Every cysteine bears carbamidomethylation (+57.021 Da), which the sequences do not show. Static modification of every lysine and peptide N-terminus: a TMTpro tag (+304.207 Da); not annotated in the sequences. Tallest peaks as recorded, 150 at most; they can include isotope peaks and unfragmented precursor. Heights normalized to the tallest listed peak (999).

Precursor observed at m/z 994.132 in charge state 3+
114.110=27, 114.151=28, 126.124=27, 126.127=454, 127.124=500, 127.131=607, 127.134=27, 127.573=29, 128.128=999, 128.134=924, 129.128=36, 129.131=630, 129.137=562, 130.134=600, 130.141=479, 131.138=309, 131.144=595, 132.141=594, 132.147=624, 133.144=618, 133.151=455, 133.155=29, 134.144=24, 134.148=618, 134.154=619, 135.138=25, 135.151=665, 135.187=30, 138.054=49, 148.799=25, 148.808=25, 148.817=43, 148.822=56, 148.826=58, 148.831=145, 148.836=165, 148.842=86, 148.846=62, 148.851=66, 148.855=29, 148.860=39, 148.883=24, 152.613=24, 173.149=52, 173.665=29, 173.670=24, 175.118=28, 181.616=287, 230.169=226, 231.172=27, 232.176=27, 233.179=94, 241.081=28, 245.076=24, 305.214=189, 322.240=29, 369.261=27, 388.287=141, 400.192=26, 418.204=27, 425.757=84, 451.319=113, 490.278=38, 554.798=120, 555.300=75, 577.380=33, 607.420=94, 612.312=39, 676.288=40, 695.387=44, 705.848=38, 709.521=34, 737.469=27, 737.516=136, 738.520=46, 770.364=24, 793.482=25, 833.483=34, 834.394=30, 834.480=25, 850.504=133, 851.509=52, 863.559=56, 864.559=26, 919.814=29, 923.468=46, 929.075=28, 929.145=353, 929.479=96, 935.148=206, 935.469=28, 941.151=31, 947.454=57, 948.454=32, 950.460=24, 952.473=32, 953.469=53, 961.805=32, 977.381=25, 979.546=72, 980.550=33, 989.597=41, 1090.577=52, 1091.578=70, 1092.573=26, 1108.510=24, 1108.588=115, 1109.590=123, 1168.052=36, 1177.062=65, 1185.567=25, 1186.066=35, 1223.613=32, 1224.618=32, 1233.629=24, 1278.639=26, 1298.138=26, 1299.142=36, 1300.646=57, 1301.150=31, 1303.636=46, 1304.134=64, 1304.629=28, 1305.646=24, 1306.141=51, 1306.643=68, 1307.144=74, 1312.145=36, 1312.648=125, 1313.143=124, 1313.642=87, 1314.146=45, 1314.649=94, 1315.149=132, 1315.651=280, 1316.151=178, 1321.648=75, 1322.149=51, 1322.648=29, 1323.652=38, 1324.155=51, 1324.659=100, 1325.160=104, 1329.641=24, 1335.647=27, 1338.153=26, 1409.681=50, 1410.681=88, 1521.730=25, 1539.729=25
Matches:
1) KGS[Phospho]GS[Phospho]EQEGEDEEGGERK, probability 99%
Formula: C97[13C]21H195N27[15N]6O51P2 | Monoisotopic mass: 2979.3682 Da | Bonds covered: 9 of 17 | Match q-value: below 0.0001 | From protein: RNA polymerase-associated protein CTR9 homolog (CTR9, Q6PD62) | Residues whose order the peaks leave open: G2-E8, G9-E10, G15-E16
Marked peaks: y1 = 451.319, y2 = 607.420, y4 = 793.482, y5 = 850.504, y5++ = 425.757, y6 = 979.546, y6++ = 490.278, y7 = 1108.588, y7++ = 554.798, y8 = 1223.613, y8++ = 612.312, y10 = 1409.681, b1 = 737.516, b1++ = 369.261, y5-NH3 = 833.483, y7-H2O = 1090.577, b3-H3PO4 = 863.559, a1 = 709.521, int GGER = 400.192, intact tag = 305.214, reporter ion = 126.124, reporter ion = 126.127, reporter ion = 127.124, reporter ion = 127.131, reporter ion = 127.134, reporter ion = 128.128, reporter ion = 128.134, reporter ion = 129.128, reporter ion = 129.131, reporter ion = 129.137, reporter ion = 130.134, reporter ion = 130.141, reporter ion = 131.138, reporter ion = 131.144, reporter ion = 132.141, reporter ion = 132.147, reporter ion = 133.144, reporter ion = 133.151, reporter ion = 133.155, reporter ion = 134.144, reporter ion = 134.148, reporter ion = 134.154, reporter ion = 135.151, y7++ iso1 = 555.300, b1 iso1 = 738.520, y5-NH3 iso1 = 834.480, y5 iso1 = 851.509, b3-H3PO4 iso1 = 864.559, y6 iso1 = 980.550, y7-H2O iso1 = 1091.578, y7-H2O iso2 = 1092.573, y7 iso1 = 1109.590, y8 iso1 = 1224.618

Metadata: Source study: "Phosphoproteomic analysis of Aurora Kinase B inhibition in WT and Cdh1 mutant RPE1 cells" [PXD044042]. The sample comes from Homo sapiens. Sample conditions: strain: RPE1; material: cells; tmt mix: wild type and Cdh1 mutant, barasertib and untreated. Digestion protease: trypsin. MS/MS on Orbitrap Eclipse, fragmentation by HCD.